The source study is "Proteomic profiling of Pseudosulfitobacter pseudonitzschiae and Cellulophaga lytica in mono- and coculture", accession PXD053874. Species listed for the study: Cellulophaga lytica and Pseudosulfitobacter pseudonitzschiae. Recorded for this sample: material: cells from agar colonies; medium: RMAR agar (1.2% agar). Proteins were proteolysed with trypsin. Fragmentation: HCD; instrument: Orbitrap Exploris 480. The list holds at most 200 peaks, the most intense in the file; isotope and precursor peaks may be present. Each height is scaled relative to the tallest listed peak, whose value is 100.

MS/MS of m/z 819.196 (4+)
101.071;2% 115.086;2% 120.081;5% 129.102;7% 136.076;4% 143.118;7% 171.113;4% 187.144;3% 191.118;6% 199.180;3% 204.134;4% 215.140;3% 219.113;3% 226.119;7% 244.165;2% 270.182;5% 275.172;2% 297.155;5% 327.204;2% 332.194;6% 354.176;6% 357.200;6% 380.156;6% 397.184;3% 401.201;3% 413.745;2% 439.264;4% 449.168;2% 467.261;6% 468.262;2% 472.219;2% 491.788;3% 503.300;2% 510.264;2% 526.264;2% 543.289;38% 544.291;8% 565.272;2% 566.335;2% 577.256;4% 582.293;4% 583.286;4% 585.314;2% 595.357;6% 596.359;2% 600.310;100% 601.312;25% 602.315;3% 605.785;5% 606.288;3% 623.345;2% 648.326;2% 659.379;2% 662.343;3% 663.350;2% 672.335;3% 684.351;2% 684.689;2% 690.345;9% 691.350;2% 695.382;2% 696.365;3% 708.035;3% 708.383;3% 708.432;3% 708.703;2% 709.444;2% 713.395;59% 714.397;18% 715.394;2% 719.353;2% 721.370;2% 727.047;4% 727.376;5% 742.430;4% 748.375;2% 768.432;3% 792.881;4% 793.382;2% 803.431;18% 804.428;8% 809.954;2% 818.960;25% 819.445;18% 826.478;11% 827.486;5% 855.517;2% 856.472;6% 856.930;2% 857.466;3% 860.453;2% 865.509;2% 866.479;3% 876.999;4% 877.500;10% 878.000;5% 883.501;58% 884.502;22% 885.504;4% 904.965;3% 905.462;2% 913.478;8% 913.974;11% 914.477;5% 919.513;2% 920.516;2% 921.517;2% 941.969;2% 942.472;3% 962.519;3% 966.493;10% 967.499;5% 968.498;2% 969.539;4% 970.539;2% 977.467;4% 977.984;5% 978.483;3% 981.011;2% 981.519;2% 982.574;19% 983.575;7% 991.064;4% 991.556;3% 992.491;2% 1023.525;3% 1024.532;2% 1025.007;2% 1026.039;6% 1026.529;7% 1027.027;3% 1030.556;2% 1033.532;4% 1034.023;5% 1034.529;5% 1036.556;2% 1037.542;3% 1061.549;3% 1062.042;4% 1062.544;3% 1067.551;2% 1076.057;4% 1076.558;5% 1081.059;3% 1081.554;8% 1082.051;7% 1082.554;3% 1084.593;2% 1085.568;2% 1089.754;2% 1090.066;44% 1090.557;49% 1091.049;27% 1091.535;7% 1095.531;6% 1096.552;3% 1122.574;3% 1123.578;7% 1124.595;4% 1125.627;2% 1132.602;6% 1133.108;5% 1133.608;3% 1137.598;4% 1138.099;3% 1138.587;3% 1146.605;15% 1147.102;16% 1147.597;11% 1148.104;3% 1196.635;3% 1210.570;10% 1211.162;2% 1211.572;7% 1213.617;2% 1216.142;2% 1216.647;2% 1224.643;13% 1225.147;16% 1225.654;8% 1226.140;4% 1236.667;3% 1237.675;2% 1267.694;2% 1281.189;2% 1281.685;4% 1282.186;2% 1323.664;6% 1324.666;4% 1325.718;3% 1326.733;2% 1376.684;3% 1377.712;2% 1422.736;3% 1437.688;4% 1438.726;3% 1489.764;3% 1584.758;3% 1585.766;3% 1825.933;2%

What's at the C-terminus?
Lysine, K.

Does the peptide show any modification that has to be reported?
No modifications to list.

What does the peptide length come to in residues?
Its length is 31 residues.

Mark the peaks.
y2+ = 204.134 | y3+ = 275.172 | y4+ = 332.194 | y6+ = 543.289 | y7+ = 600.310 | y8+ = 713.395 | y8++ = 357.200 | y9+ = 826.478 | y9++ = 413.745 | y10+ = 883.501 | y11+ = 982.574 | y11++ = 491.788 | b2+ = 219.113 | b4+ = 449.168 | b5+ = 577.256 | b6+ = 690.345 | b7+ = 803.431 | b8+ = 966.493 | b9+ = 1095.531 | b10+ = 1210.570 | b10++ = 605.785 | b11+ = 1323.664 | b12+ = 1437.688 | b12++ = 719.353 | b13+ = 1584.758 | b13++ = 792.881 | b14++ = 856.930 | b15+ = 1825.933 | b15++ = 913.478 | b17++ = 1026.039 | b17+++ = 684.351 | b18++ = 1061.549 | b18+++ = 708.035 | b19++ = 1090.066 | b19+++ = 727.047 | b20++ = 1146.605 | b22++ = 1224.643 | b23++ = 1281.189 | y1-H2O+ = 129.102 | y6-NH3+ = 526.264 | y7-NH3+ = 583.286 | y8-NH3+ = 696.365 | y10-NH3+ = 866.479 | b6-H2O+ = 672.335 | b15-NH3++ = 904.965 | b19-H2O++ = 1081.059 | b19-NH3++ = 1081.554 | b20-H2O++ = 1137.598 | b22-NH3++ = 1216.142 | a2+ = 191.118 | GI-CO internal = 143.118 | GI internal = 171.113 | PQ internal = 226.119 | GIV internal = 270.182 | PQA internal = 297.155 | GIVG internal = 327.204 | PQAG internal = 354.176 | PNGAG internal = 397.184 | PQAGI internal = 467.261 | LNFK internal = 503.300 | imm. Q = 101.071 | imm. F = 120.081 | imm. Y = 136.076 | PQAGI internal iso1 = 468.262 | y6+ iso1 = 544.291 | y7+ iso1 = 601.312 | y7+ iso2 = 602.315 | b10++ iso1 = 606.288 | b17+++ iso1 = 684.689 | b6+ iso1 = 691.350 | y8+ iso1 = 714.397 | y8+ iso2 = 715.394 | b19+++ iso1 = 727.376 | b13++ iso1 = 793.382 | b7+ iso1 = 804.428 | y9+ iso1 = 827.486 | y10+ iso1 = 884.502 | y10+ iso2 = 885.504 | b15-NH3++ iso1 = 905.462 | b15++ iso1 = 913.974 | b15++ iso2 = 914.477 | b8+ iso1 = 967.499 | b8+ iso2 = 968.498 | y11+ iso1 = 983.575 | b18++ iso1 = 1062.042 | b18++ iso2 = 1062.544 | b19-NH3++ iso1 = 1082.051 | b19-NH3++ iso2 = 1082.554 | b20-H2O++ iso1 = 1138.099 | b20++ iso1 = 1147.102 | b20++ iso2 = 1147.597 | b20++ iso3 = 1148.104 | b10+ iso1 = 1211.572 | b22-NH3++ iso1 = 1216.647 | b22++ iso1 = 1225.147 | b22++ iso2 = 1225.654 | b23++ iso1 = 1281.685 | b23++ iso2 = 1282.186 | b11+ iso1 = 1324.666 | b13+ iso1 = 1585.766

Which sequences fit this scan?
AFDDKLLYEDLNFKLPQAGIVGIIGPNGAGK
Confidence: almost certain